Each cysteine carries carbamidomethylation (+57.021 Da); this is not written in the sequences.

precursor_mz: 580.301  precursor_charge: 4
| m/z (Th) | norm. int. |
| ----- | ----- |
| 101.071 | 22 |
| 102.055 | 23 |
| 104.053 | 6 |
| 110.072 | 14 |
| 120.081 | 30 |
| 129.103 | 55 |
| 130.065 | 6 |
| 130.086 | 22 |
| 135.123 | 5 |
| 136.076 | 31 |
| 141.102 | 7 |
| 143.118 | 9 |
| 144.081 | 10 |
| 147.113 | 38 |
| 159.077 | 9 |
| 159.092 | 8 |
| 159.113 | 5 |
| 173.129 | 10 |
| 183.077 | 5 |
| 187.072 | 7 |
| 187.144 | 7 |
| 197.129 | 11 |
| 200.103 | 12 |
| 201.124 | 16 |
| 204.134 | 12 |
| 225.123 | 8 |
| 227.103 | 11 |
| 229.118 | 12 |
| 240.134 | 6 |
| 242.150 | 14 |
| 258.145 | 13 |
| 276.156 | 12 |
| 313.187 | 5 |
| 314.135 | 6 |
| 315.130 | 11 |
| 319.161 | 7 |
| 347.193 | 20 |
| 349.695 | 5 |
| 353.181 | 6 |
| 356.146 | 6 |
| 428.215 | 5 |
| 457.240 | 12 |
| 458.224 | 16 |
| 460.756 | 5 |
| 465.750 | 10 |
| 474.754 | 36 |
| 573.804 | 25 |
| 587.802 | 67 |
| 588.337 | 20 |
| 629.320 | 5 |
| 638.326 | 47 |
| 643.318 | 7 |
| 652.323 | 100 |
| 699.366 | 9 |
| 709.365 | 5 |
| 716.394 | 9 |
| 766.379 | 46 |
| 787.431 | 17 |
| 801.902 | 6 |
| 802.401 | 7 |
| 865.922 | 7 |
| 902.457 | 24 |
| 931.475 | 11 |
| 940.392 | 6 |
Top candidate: GRVRQYTSPEEIDAQLQAEK 0.99
Modifications: none
Chemical formula: C98H160N30O35
Monoisotopic mass: 2317.1662 Da
Share of listed intensity explained: 74%
Bonds covered: 10 of 19
Source protein: 28 kDa heat- and acid-stable phosphoprotein (Pdap1, Q3UHX2)
Residues the ladder does not order: G1-S8, P9-E10, L16-Q17
Annotated peaks:
y1	147.113
y2	276.156
y3	347.193
y5	588.337
y6	716.394
y7	787.431
y8	902.457
b8^2	474.754
b10^2	587.802
b11^2	652.323
b13^2	766.379
b14^2	801.902
b15^2	865.922
y1-18	129.103
y1-17	130.086
y2-18	258.145
y4-18	457.240
y4-17	458.224
y6-17	699.366
y6-18^2	349.695
b8-17	931.475
b8-18^2	465.750
b11-18^2	643.318
int(DA-28)	159.077
int(DA)	187.072
int(AQ)	200.103
int(ID-28)	201.124
int(PE)	227.103
int(ID)	229.118
int(QL)	242.150
int(AQL)	313.187
int(SPE)	314.135
int(DAQ)	315.130
int(PEE)	356.146
int(IDAQ)	428.215
imm. Q	101.071
imm. E	102.055
imm. Y	136.076
b14^2 isotope	802.401

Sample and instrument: The sample derives from Mus musculus. The protease used was trypsin. Fragmentation = HCD.